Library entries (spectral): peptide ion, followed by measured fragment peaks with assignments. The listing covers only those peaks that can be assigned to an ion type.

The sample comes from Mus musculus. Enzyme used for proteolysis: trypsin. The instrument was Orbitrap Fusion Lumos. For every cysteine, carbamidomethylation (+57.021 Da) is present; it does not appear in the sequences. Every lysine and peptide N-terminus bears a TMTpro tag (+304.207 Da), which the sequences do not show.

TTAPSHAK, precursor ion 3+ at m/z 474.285
mass=110.071;height=100 <H immonium>
mass=157.097;height=3 <PS-CO internal>
mass=181.108;height=4 <HA-CO internal>
mass=185.092;height=4 <PS internal>
mass=209.103;height=7 <HA internal>
mass=225.098;height=5 <SH internal>
mass=305.214;height=21 <whole tag>
mass=330.211;height=13 <y(3) 2+>
mass=373.727;height=5 <y(4) 2+>
mass=406.262;height=13 <b(1)>
mass=451.320;height=59 <y(1)>
mass=489.299;height=12 <b(2)-H2O>
mass=507.309;height=30 <b(2)>
mass=522.357;height=53 <y(2)>
mass=550.351;height=10 <a(3)>
mass=560.336;height=9 <b(3)-H2O>
mass=578.346;height=50 <b(3)>
mass=659.415;height=8 <y(3)>
mass=734.436;height=9 <a(5)>
mass=744.421;height=10 <b(5)-H2O>
mass=746.447;height=9 <y(4)>
mass=762.431;height=21 <b(5)>
mass=843.499;height=12 <y(5)>
Conf.: 0.99

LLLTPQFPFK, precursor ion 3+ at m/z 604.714
mass=120.081;height=39 <F immonium>
mass=198.124;height=7 <PQ-CO internal>
mass=217.133;height=15 <FP-CO internal>
mass=226.118;height=44 <PQ internal>
mass=245.128;height=6 <FP internal>
mass=305.214;height=22 <whole tag>
mass=327.164;height=4 <TPQ internal>
mass=373.187;height=7 <PQF internal>
mass=390.304;height=18 <a(1)>
mass=418.298;height=64 <b(1)>
mass=451.320;height=68 <y(1)>
mass=503.388;height=4 <a(2)>
mass=531.383;height=62 <b(2)>
mass=598.388;height=51 <y(2)>
mass=616.472;height=5 <a(3)>
mass=644.467;height=63 <b(3)>
mass=695.441;height=100 <y(3)>
mass=717.519;height=7 <a(4)>
mass=727.503;height=23 <b(4)-H2O>
mass=745.514;height=74 <b(4)>
mass=842.509;height=14 <y(4)>
mass=970.625;height=12 <b(6)>
Conf.: 0.99

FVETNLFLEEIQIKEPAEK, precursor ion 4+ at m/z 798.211
mass=120.081;height=25 <F immonium>
mass=216.097;height=7 <TN internal>
mass=233.165;height=7 <LF-CO internal>
mass=242.150;height=7 <IQ internal>
mass=243.133;height=11 <LE internal>
mass=259.092;height=8 <EE internal>
mass=261.159;height=7 <LF internal>
mass=305.214;height=26 <whole tag>
mass=372.176;height=7 <LEE internal>
mass=451.320;height=72 <y(1)>
mass=452.282;height=19 <b(1)>
mass=551.351;height=24 <b(2)>
mass=562.352;height=14 <y(2)-H2O>
mass=580.362;height=15 <y(2)>
mass=651.399;height=9 <y(3)>
mass=680.393;height=35 <b(3)>
mass=748.451;height=50 <y(4)>
mass=763.430;height=24 <b(4)-H2O>
mass=781.440;height=20 <b(4)>
mass=803.493;height=7 <QIKE internal>
mass=859.484;height=6 <y(5)-H2O>
mass=877.473;height=15 <b(5)-H2O>
mass=877.486;height=7 <y(5)>
mass=895.483;height=100 <b(5)>
mass=1008.567;height=83 <b(6)>
mass=1155.635;height=14 <b(7)>
mass=1268.728;height=8 <b(8)>
mass=1309.797;height=19 <y(6)>
mass=1422.881;height=10 <y(7)>
mass=1533.916;height=8 <y(8)-NH3>
mass=1550.937;height=8 <y(8)>
Conf.: 0.99